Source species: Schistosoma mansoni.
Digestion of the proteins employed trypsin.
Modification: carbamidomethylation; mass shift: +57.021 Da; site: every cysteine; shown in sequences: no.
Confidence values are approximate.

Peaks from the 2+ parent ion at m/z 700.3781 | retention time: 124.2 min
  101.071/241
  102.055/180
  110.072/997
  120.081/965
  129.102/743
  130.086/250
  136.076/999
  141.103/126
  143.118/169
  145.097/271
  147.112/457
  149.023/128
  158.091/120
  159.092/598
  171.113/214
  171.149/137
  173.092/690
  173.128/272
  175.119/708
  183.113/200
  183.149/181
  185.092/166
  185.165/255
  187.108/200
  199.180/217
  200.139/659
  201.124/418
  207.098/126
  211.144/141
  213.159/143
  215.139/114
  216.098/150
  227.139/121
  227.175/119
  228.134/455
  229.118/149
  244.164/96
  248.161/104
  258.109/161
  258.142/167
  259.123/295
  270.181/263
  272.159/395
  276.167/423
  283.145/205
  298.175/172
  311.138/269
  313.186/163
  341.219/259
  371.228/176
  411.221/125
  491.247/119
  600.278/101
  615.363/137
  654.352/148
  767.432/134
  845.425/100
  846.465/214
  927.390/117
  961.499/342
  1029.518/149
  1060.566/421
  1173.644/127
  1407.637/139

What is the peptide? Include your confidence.
TAVVFDIGSVYTK (99%)

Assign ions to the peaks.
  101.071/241 ?
  102.055/180 ?
  110.072/997 ?
  120.081/965 imm(F)
  129.102/743 y1-H2O
  130.086/250 y1-NH3
  136.076/999 imm(Y)
  141.103/126 ?
  143.118/169 ?
  145.097/271 a2
  147.112/457 y1
  149.023/128 ?
  158.091/120 ?
  159.092/598 ?
  171.113/214 ?
  171.149/137 ?
  173.092/690 b2
  173.128/272 ?
  175.119/708 ?
  183.113/200 ?
  183.149/181 ?
  185.092/166 ?
  185.165/255 ?
  187.108/200 ?
  199.180/217 ?
  200.139/659 ?
  201.124/418 ?
  207.098/126 ?
  211.144/141 ?
  213.159/143 ?
  215.139/114 ?
  216.098/150 ?
  227.139/121 ?
  227.175/119 ?
  228.134/455 ?
  229.118/149 ?
  244.164/96 a3
  248.161/104 y2
  258.109/161 ?
  258.142/167 ?
  259.123/295 ?
  270.181/263 AVV internal
  272.159/395 b3
  276.167/423 ?
  283.145/205 ?
  298.175/172 ?
  311.138/269 ?
  313.186/163 ?
  341.219/259 ?
  371.228/176 b4
  411.221/125 y3
  491.247/119 ?
  600.278/101 ?
  615.363/137 ?
  654.352/148 y6
  767.432/134 y7
  845.425/100 ?
  846.465/214 ?
  927.390/117 ?
  961.499/342 ?
  1029.518/149 y9
  1060.566/421 ?
  1173.644/127 ?
  1407.637/139 ?

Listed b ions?
b2, b3 and b4.